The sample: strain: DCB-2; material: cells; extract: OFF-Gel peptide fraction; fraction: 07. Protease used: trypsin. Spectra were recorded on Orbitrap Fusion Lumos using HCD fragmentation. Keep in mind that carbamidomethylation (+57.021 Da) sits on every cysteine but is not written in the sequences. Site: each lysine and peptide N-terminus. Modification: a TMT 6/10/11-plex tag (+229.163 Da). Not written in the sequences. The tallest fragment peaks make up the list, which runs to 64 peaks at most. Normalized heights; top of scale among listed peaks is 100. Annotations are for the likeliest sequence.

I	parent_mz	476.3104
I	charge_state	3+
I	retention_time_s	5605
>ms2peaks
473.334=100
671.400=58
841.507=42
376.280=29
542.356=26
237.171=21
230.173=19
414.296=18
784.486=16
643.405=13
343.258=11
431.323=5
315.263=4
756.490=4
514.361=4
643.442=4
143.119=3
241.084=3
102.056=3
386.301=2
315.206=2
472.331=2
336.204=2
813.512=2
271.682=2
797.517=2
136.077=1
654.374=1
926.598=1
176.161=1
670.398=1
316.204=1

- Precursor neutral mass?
  1425.909 Da [(m/z − 1.00728) × 3].

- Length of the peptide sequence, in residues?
  9 residues in total.

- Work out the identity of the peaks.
  102.056  E immonium
230.173  cleaved tag
237.171  y2^2
315.263  a1
343.258  b1
376.280  y1
386.301  a2
414.296  b2
473.334  y2
514.361  a3
542.356  b3
643.405  a4
643.442  y4
654.374  b4-NH3
671.400  b4
756.490  a5
784.486  b5
813.512  a6
841.507  b6

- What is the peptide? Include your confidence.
  LAQELGIPK [confident]

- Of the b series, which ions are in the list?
  b1, b2, b3, b4, b5 and b6.

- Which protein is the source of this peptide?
  Cobyrinic acid ac-diamide synthase (Dhaf_2799, B8FXA4), residues 177 to 185.

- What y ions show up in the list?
  y1, y2 and y4.

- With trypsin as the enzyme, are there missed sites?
  Missed sites: 0.